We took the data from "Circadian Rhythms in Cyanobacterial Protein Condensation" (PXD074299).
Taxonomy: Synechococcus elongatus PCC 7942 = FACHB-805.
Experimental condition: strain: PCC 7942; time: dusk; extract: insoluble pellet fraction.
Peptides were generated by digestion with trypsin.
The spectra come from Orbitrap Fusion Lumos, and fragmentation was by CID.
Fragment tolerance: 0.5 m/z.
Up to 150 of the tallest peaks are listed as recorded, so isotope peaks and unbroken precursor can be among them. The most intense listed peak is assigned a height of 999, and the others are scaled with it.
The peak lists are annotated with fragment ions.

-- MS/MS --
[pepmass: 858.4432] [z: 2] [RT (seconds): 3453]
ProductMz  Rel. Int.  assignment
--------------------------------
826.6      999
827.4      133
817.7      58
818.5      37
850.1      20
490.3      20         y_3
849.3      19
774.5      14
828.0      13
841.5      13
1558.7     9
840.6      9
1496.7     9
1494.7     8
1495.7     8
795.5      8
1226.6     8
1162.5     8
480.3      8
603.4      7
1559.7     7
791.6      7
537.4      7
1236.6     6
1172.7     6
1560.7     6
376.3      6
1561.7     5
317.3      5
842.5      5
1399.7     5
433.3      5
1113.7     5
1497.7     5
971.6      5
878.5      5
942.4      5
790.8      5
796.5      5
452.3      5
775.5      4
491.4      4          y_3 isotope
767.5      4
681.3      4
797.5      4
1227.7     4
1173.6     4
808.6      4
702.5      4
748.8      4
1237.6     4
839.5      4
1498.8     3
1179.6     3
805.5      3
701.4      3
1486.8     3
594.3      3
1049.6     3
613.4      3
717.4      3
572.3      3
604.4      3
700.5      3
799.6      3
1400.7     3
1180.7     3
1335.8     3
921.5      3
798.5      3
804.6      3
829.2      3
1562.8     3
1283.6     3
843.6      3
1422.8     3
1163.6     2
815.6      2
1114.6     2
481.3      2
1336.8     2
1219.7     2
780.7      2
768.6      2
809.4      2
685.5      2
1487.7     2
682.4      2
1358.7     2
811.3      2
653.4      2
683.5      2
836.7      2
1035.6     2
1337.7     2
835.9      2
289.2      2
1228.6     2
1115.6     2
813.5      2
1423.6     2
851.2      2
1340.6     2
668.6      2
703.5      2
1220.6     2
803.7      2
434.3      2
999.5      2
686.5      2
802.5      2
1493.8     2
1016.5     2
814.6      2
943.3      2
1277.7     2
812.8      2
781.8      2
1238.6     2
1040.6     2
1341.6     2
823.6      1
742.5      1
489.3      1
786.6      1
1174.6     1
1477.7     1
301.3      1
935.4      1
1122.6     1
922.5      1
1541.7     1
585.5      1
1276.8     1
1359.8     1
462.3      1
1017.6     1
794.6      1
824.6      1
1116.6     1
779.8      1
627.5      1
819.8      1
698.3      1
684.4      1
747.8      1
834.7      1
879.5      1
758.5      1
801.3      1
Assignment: [+229.1629]-SYGGSNM[+15.9949]GNLGGK[+229.1629] (tentative, 60%)